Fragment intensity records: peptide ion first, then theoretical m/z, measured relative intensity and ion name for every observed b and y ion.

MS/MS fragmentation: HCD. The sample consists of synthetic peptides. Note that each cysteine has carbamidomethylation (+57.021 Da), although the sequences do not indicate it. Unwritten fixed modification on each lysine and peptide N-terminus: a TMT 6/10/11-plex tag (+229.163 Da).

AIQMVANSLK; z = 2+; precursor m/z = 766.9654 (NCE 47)
301.207, 100 = b1
376.276, 33 = y1
414.291, 51 = b2
489.360, 11 = y2
542.350, 84 = b3
576.392, 11 = y3
673.390, 42 = b4
690.435, 8 = y4
761.472, 9 = y5
772.459, 17 = b5
843.496, 8 = b6
860.540, 3 = y6
957.539, 4 = b7
991.581, 2 = y7
1044.571, 1 = b8

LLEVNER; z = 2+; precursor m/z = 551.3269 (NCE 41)
175.119, 91 = y1
304.162, 8 = y2
343.254, 45 = b1
418.204, 7 = y3
456.338, 39 = b2
517.273, 34 = y4
585.381, 100 = b3
646.315, 13 = y5
684.449, 26 = b4
759.400, 30 = y6
798.492, 22 = b5

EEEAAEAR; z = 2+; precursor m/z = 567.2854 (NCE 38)
175.119, 84 = y1
246.156, 100 = y2
359.213, 14 = b1
488.255, 12 = b2
517.273, 15 = y5
617.298, 24 = b3
646.315, 13 = y6
688.335, 27 = b4
759.372, 45 = b5
775.358, 13 = y7
888.415, 59 = b6
959.452, 15 = b7

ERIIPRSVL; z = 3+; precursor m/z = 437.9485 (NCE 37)
132.102, 22 = y1
231.170, 2 = y2
258.161, 60 = b2++
314.703, 10 = b3++
359.213, 18 = b1
371.245, 38 = b4++
419.771, 5 = b5++
474.303, 5 = y4
477.316, 25 = y8++
515.314, 2 = b2
541.338, 2 = b7++
571.356, 100 = y5
684.440, 22 = y6
741.482, 5 = b4
797.524, 18 = y7

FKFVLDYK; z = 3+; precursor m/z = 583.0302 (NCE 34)
367.752, 19 = b2++
376.276, 27 = y1
377.239, 11 = b1
384.229, 2 = y4++
441.286, 47 = b3++
490.820, 61 = b4++
539.339, 89 = y2
547.362, 27 = b5++
604.876, 100 = b6++
654.366, 36 = y3
685.926, 17 = y7++
686.407, 18 = b7++
734.497, 4 = b2
767.450, 45 = y4
866.518, 17 = y5
881.565, 4 = b3
980.633, 7 = b4
1013.587, 13 = y6
1093.717, 4 = b5
1208.744, 15 = b6

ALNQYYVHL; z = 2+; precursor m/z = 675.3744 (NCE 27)
269.161, 100 = y2
301.207, 2 = b1
368.229, 14 = y3
414.291, 2 = b2
528.334, 2 = b3
531.293, 4 = y4
609.827, 64 = b8++
656.393, 13 = b4
694.356, 1 = y5
819.456, 16 = b5
982.520, 25 = b6
1081.588, 49 = b7

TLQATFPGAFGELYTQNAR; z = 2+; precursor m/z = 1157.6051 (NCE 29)
175.119, 15 = y1
246.156, 9 = y2
331.218, 23 = b1
444.302, 34 = b2
488.258, 6 = y4
572.361, 44 = b3
589.305, 7 = y5
643.398, 35 = b4
712.352, 3 = y13++
744.445, 53 = b5
752.369, 7 = y6
865.453, 10 = y7
891.514, 69 = b6
1045.588, 7 = b8
1051.517, 12 = y9
1116.625, 15 = b9
1198.585, 11 = y10
1263.693, 9 = b10
1423.696, 100 = y13
1449.758, 8 = b12
1570.765, 27 = y14
1671.812, 23 = y15
1742.850, 14 = y16
1870.908, 10 = y17

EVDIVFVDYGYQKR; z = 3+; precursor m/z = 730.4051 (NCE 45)
175.119, 18 = y1
359.213, 28 = b1
458.281, 11 = b2
522.295, 12 = y6++
532.377, 1 = y2
573.308, 100 = b3
660.435, 1 = y3
686.392, 38 = b4
702.877, 1 = y9++
785.461, 24 = b5
880.520, 4 = y5
932.529, 6 = b6
1043.583, 14 = y6
1146.624, 3 = b8
1158.610, 5 = y7
1257.679, 3 = y8
1404.747, 4 = y9
1503.816, 2 = y10

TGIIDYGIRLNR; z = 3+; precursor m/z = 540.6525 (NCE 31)
175.119, 4 = y1
331.218, 1 = b1
388.239, 2 = b2
402.246, 1 = y3
446.262, 100 = y7++
501.323, 8 = b3
609.856, 1 = b9++
614.407, 3 = b4
645.370, 2 = y11++
723.419, 5 = b11++
728.453, 2 = y6
729.434, 48 = b5
949.519, 2 = b7

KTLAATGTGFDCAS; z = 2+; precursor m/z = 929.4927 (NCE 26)
337.118, 13 = y3
452.145, 4 = y4
551.355, 9 = b7++
587.428, 12 = b1
599.213, 2 = y5
601.879, 19 = b8++
630.390, 32 = b9++
656.234, 3 = y6
688.476, 7 = b2
703.924, 26 = b10++
757.282, 3 = y7
761.438, 100 = b11++
801.560, 12 = b3
814.304, 7 = y8
841.453, 56 = b12++
872.597, 19 = b4
876.971, 43 = b13++
915.351, 5 = y9
943.634, 23 = b5
986.388, 3 = y10
1044.682, 14 = b6
1057.426, 1 = y11
1101.703, 7 = b7
1202.751, 10 = b8
1259.772, 7 = b9
1406.841, 5 = b10
1521.868, 5 = b11

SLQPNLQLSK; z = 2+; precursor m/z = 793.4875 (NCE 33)
317.202, 37 = b1
376.276, 25 = y1
430.286, 48 = b2
463.308, 33 = y2
514.819, 6 = y7++
558.345, 100 = b3
576.392, 21 = y3
655.398, 1 = b4
704.450, 11 = y4
769.441, 7 = b5
817.534, 5 = y5
882.525, 5 = b6
931.577, 3 = y6
1010.583, 7 = b7
1028.630, 42 = y7
1123.667, 4 = b8
1156.689, 4 = y8
1210.699, 2 = b9
1269.773, 2 = y9